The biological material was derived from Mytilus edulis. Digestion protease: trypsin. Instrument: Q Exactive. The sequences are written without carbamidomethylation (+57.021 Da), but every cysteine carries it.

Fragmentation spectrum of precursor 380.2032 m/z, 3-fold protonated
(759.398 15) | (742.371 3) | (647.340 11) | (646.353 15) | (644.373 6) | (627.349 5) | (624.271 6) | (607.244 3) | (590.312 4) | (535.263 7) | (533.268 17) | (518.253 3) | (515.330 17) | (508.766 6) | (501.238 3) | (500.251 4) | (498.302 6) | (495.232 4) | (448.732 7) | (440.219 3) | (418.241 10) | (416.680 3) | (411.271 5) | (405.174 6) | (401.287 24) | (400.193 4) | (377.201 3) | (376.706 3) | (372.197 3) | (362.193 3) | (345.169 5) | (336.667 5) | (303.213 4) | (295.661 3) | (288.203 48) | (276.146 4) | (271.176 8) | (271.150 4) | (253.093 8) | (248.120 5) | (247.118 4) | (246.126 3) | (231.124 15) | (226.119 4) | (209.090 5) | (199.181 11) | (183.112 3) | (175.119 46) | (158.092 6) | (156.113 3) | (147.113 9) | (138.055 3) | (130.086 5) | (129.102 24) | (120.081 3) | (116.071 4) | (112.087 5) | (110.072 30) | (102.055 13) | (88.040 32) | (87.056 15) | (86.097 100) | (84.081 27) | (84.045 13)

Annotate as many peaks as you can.
175.12 y1 +R; 288.20 y2 +L; 401.29 y3 +L; 515.33 y4 +N; 644.37 y5 +E; 759.40 y6 +D; 448.73 y7^2 +H; 495.23 b4; 248.12 b4^2; 624.27 b5 +E; 158.09 y1-17; 271.18 y2-17; 498.30 y4-17; 627.35 y5-17; 742.37 y6-17; 440.22 y7-17^2; 226.12 b2-17; 362.19 b3-18; 607.24 b5-17; 87.06 a1; 253.09 int. HD; 84.05 Imm-E-18; 84.08 Imm-K-17; 86.10 Imm-L/I; 88.04 Imm-D; 102.06 Imm-E; 110.07 Imm-H; 112.09 Imm-R-17

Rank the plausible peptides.
#1 NKHDENLLR: 0.99

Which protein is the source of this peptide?
prostaglandin-endoperoxide synthase (MEDL_6265, A0A8S3Q8R8), residues 249 to 257.